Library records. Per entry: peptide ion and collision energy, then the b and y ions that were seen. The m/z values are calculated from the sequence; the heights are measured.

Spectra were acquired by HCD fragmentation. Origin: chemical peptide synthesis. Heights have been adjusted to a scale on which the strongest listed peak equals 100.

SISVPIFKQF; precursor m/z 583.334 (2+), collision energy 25
166.086 <4%> [y(1)]
201.123 <31%> [b(2)]
288.155 <23%> [b(3)]
294.145 <3%> [y(2)]
387.224 <7%> [b(4)]
390.226 <24%> [y(6)^2]
422.240 <7%> [y(3)]
439.760 <3%> [y(7)^2]
569.308 <7%> [y(4)]
597.361 <1%> [b(6)]
682.392 <2%> [y(5)]
779.445 <100%> [y(6)]
878.513 <4%> [y(7)]
965.545 <20%> [y(8)]
1000.583 <3%> [b(9)]

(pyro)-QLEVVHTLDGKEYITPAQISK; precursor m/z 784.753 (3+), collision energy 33
147.113 <14%> [y(1)]
225.123 <19%> [b(2)]
234.145 <34%> [y(2)]
322.192 <5%> [y(6)^2]
347.229 <19%> [y(3)]
354.166 <58%> [b(3)]
372.716 <2%> [y(7)^2]
453.234 <41%> [b(4)]
475.287 <10%> [y(4)]
546.325 <9%> [y(5)]
552.303 <9%> [b(5)]
643.377 <100%> [y(6)]
666.843 <20%> [b(12)^2]
667.869 <7%> [y(12)^2]
689.362 <24%> [b(6)]
725.383 <3%> [y(13)^2]
744.425 <77%> [y(7)]
748.375 <13%> [b(13)^2]
790.409 <22%> [b(7)]
804.917 <3%> [b(14)^2]
832.449 <9%> [y(15)^2]
855.441 <3%> [b(15)^2]
857.509 <31%> [y(8)]
900.978 <10%> [y(16)^2]
903.493 <10%> [b(8)]
939.486 <5%> [b(17)^2]
950.512 <5%> [y(17)^2]
1003.515 <5%> [b(18)^2]
1018.520 <24%> [b(9)]
1020.572 <28%> [y(9)]
1075.542 <16%> [b(10)]
1149.615 <12%> [y(10)]
1203.637 <7%> [b(11)]
1334.731 <3%> [y(12)]

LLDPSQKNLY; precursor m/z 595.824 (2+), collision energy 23
182.081 <51%> [y(1)]
227.175 <77%> [b(2)]
295.165 <14%> [y(2)]
342.202 <100%> [b(3)]
376.701 <1%> [y(6)^2]
409.208 <1%> [y(3)]
425.227 <46%> [y(7)^2]
439.255 <2%> [b(4)]
448.745 <29%> [b(8)^2]
482.740 <51%> [y(8)^2]
505.287 <51%> [b(9)^2]
526.287 <1%> [b(5)]
537.303 <7%> [y(4)]
539.282 <6%> [y(9)^2]
654.346 <5%> [b(6)]
665.362 <3%> [y(5)]
752.394 <5%> [y(6)]
782.441 <5%> [b(7)]
849.446 <80%> [y(7)]
896.484 <21%> [b(8)]
964.473 <56%> [y(8)]
1009.568 <23%> [b(9)]
1077.557 <4%> [y(9)]

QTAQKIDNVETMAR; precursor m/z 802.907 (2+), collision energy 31
175.119 <29%> [y(1)]
230.114 <18%> [b(2)]
301.151 <29%> [b(3)]
377.197 <7%> [y(3)]
429.209 <14%> [b(4)]
478.244 <25%> [y(4)]
588.806 <18%> [y(10)^2]
607.287 <25%> [y(5)]
652.835 <7%> [y(11)^2]
670.388 <11%> [b(6)]
688.354 <21%> [y(12)^2]
706.355 <7%> [y(6)]
738.877 <18%> [y(13)^2]
820.398 <43%> [y(7)]
935.425 <93%> [y(8)]
1048.509 <100%> [y(9)]
1176.604 <46%> [y(10)]
1304.663 <14%> [y(11)]
1375.700 <18%> [y(12)]

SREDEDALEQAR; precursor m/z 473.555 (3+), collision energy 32
175.119 <15%> [y(1)]
244.140 <3%> [b(2)]
246.156 <10%> [y(2)]
308.674 <4%> [y(5)^2]
309.130 <2%> [b(5)^2]
366.643 <3%> [b(6)^2]
373.183 <2%> [b(3)]
374.215 <37%> [y(3)]
402.162 <2%> [b(7)^2]
488.210 <18%> [b(4)]
503.257 <100%> [y(4)]
616.341 <37%> [y(5)]
617.253 <13%> [b(5)]
687.378 <8%> [y(6)]
732.279 <78%> [b(6)]
802.405 <3%> [y(7)]
803.317 <58%> [b(7)]
916.401 <7%> [b(8)]

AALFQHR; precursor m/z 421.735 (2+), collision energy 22
143.081 <23%> [b(2)]
175.119 <11%> [y(1)]
256.166 <25%> [b(3)]
294.156 <17%> [y(4)^2]
312.178 <17%> [y(2)]
350.698 <100%> [y(5)^2]
386.217 <45%> [y(6)^2]
403.234 <2%> [b(4)]
440.236 <33%> [y(3)]
531.293 <1%> [b(5)]
587.305 <81%> [y(4)]
668.352 <4%> [b(6)]
700.389 <40%> [y(5)]
771.426 <4%> [y(6)]

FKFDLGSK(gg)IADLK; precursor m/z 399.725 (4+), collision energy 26
147.113 <31%> [y(1)]
188.116 <1%> [y(3)^2]
223.634 <3%> [y(4)^2]
260.197 <100%> [y(2)]
269.637 <21%> [b(4)^2]
276.171 <18%> [b(2)]
280.176 <2%> [y(5)^2]
326.179 <8%> [b(5)^2]
346.519 <2%> [b(8)^3]
375.224 <32%> [y(3)]
384.213 <2%> [b(9)^3]
401.245 <11%> [y(6)^2]
423.239 <4%> [b(3)]
444.761 <30%> [y(7)^2]
446.261 <78%> [y(4)]
473.272 <24%> [y(8)^2]
483.608 <2%> [y(12)^3]
519.274 <7%> [b(8)^2]
529.814 <4%> [y(9)^2]
538.266 <65%> [b(4)]
559.345 <46%> [y(5)]
651.350 <11%> [b(5)]
708.372 <6%> [b(6)]
795.404 <6%> [b(7)]
801.483 <4%> [y(6)]
888.515 <2%> [y(7)]

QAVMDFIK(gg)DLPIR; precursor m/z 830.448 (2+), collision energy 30
175.119 <25%> [y(1)]
200.103 <46%> [b(2)]
299.171 <67%> [b(3)]
385.256 <100%> [y(3)]
498.340 <66%> [y(4)]
558.332 <9%> [y(8)^2]
613.367 <54%> [y(5)]
615.846 <9%> [y(9)^2]
681.366 <11%> [y(10)^2]
855.505 <77%> [y(6)]
968.589 <61%> [y(7)]
1115.657 <54%> [y(8)]
1230.684 <72%> [y(9)]
1361.725 <71%> [y(10)]
1460.793 <22%> [y(11)]

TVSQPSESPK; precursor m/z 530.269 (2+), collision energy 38
147.113 <4%> [y(1)]
201.123 <33%> [b(2)]
244.166 <28%> [y(2)]
288.155 <4%> [b(3)]
322.666 <5%> [y(6)^2]
331.198 <24%> [y(3)]
460.240 <5%> [y(4)]
547.272 <8%> [y(5)]
644.325 <100%> [y(6)]
772.384 <2%> [y(7)]
859.416 <42%> [y(8)]

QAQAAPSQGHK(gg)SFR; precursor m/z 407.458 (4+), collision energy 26
175.119 <1%> [y(1)]
200.103 <5%> [b(2)]
322.187 <1%> [y(2)]
328.162 <11%> [b(3)]
354.181 <1%> [y(8)^3]
386.532 <40%> [y(9)^3]
394.712 <2%> [y(5)^2]
399.199 <36%> [b(4)]
409.219 <4%> [y(3)]
410.211 <2%> [y(10)^3]
423.222 <5%> [y(6)^2]
470.236 <5%> [b(5)]
487.252 <5%> [y(7)^2]
530.768 <28%> [y(8)^2]
579.294 <100%> [y(9)^2]
614.813 <2%> [y(10)^2]
650.331 <1%> [y(11)^2]
651.357 <5%> [y(4)]
788.416 <2%> [y(5)]
845.438 <5%> [y(6)]
973.496 <2%> [y(7)]
1060.528 <2%> [y(8)]

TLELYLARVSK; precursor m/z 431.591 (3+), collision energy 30
147.113 <10%> [y(1)]
215.139 <100%> [b(2)]
234.145 <9%> [y(2)]
333.213 <3%> [y(3)]
337.221 <9%> [y(6)^2]
344.182 <5%> [b(3)]
418.753 <40%> [y(7)^2]
475.295 <30%> [y(8)^2]
489.314 <10%> [y(4)]
539.816 <45%> [y(9)^2]
560.352 <59%> [y(5)]
596.358 <11%> [y(10)^2]
673.436 <76%> [y(6)]
836.499 <77%> [y(7)]
949.583 <10%> [y(8)]

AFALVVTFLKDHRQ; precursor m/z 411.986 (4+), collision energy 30
147.076 <2%> [y(1)]
219.113 <53%> [b(2)]
220.622 <2%> [y(3)^2]
290.150 <63%> [b(3)]
303.178 <9%> [y(2)]
315.175 <1%> [y(7)^3]
342.183 <19%> [y(5)^2]
348.858 <3%> [y(8)^3]
398.725 <37%> [y(6)^2]
403.234 <22%> [b(4)]
440.236 <100%> [y(3)]
472.259 <46%> [y(7)^2]
502.302 <10%> [b(5)]
522.783 <92%> [y(8)^2]
555.263 <37%> [y(4)]
572.317 <50%> [y(9)^2]
621.851 <43%> [y(10)^2]
678.393 <8%> [y(11)^2]
683.358 <44%> [y(5)]
713.912 <5%> [y(12)^2]
796.442 <26%> [y(6)]
943.511 <10%> [y(7)]
1044.558 <9%> [y(8)]
1143.627 <2%> [y(9)]